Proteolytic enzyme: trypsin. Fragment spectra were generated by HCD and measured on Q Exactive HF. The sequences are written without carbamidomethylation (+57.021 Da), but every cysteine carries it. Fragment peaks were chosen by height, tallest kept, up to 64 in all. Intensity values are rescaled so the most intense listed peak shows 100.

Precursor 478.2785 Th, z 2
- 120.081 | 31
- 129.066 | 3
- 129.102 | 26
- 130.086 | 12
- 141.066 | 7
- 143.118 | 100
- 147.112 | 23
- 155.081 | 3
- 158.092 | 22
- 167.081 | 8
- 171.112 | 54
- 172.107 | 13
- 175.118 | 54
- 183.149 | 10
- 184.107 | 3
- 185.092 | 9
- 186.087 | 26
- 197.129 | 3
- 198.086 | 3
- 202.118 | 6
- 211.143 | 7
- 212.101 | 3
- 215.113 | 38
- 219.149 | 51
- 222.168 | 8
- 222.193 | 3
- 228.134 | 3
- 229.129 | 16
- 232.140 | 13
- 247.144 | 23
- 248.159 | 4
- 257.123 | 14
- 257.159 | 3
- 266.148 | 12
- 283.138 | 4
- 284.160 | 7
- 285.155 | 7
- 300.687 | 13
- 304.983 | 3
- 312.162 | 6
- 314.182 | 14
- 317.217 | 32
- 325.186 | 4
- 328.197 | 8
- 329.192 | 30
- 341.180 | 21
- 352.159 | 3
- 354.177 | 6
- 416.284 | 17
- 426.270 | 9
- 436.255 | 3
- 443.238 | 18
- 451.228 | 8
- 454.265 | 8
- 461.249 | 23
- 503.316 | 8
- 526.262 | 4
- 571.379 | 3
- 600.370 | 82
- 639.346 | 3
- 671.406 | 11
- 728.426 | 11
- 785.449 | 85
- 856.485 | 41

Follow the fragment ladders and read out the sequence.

The precursor ion (m/z 478.2785, charge 2+) has a neutral mass of 954.542 Da.

y ions, from the C-terminus, starting at water plus a proton (19.018):
y1 147.112: +128.094 = K
y3 317.217: +170.105 = a gap consistent with A + V, or G + L/I
y4 416.284: +99.067 = V
y5 503.316: +87.032 = S
y6 600.370: +97.054 = P
y7 671.406: +71.036 = A
y8 728.426: +57.020 = G
y9 785.449: +57.023 = G
y10 856.485: +71.036 = A
Going from the last y ion to the whole peptide (MH+): 99.06 = V

The b-ion series, read from the N-terminus, with a start of 1.007 (one proton):
b2 171.112: +170.105 = a gap consistent with A + V, or G + L/I
b3 228.134: +57.022 = G
b4 285.155: +57.021 = G
b? 639.346: +354.191 = a gap that this step does not resolve
Delta mass, final b ion to full peptide (MH+ minus water): 298.19 = a gap that this step does not resolve

What the steps support is VAGGAPSV(170.105 Da)K; they leave the rest open.

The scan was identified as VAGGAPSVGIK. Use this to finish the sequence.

170.105: GI, 170.106 by calculation
Calculated mass 954.550 Da; observed 954.542 Da.

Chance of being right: 99%
Fragment assignments:
int. AG 129.066
y1-H2O 129.102
y1-NH3 130.086
a2 143.118
y1 147.112
int. PS-H2O 167.081
b2 171.112
int. PS 185.092
int. AGG 186.087
b3 228.134
int. AGGA 257.123
a4 257.159
int. PSV-H2O 266.148
int. GGAP 283.138
int. PSV 284.160
b4 285.155
y6++ 300.687
y3 317.217
int. PSVG 341.180
y4 416.284
int. PSVGI 454.265
y5 503.316
y6 600.370
b8 639.346
y7 671.406
y8 728.426
y9 785.449
y10 856.485